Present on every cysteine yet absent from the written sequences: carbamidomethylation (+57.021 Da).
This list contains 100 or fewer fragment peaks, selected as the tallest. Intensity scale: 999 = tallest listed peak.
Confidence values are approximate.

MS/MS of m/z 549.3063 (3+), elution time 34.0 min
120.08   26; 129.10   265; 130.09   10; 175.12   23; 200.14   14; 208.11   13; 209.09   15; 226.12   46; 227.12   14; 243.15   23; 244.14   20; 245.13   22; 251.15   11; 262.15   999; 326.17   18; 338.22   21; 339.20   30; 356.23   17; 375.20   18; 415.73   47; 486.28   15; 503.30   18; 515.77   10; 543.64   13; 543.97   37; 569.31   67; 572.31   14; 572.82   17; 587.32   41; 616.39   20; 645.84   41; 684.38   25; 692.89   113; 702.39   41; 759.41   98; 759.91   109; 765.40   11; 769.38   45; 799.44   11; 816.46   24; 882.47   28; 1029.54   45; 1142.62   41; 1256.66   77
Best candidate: KNLFIAESRPLDSR, probability 0.99
Mods: none
Calculated monoisotopic mass: 1644.8948 Da
From protein: Protocadherin alpha-9 (PCDHA9, Q9Y5H5)
Position in protein: 138-151
Taxon: Homo sapiens
Order not shown by the fragments: A6-E7, S8-R9, P10-D12
What each peak is: 120.08 imm F | 175.12 y1 | 226.12 b2-NH3 | 243.15 b2 | 244.14 y2-H2O | 245.13 y2-NH3 | 262.15 y2 | 326.17 PLD internal | 338.22 b3-H2O | 339.20 b3-NH3 | 356.23 b3 | 375.20 NLF internal | 415.73 y7 2+ | 486.28 b4-NH3 | 503.30 b4 | 515.77 y9 2+ | 543.64 precursor-NH3 3+ | 569.31 y5-H2O | 572.31 y10 2+ | 572.82 y10 2+ 13C | 587.32 y5 | 616.39 b5 | 645.84 y11 2+ | 684.38 b12-NH3 2+ | 692.89 b12 2+ | 702.39 y12 2+ | 759.41 y13 2+ | 759.91 y13 2+ 13C | 799.44 b7-NH3 | 816.46 b7

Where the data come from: The sample originates from Homo sapiens. Peptides were fragmented with HCD.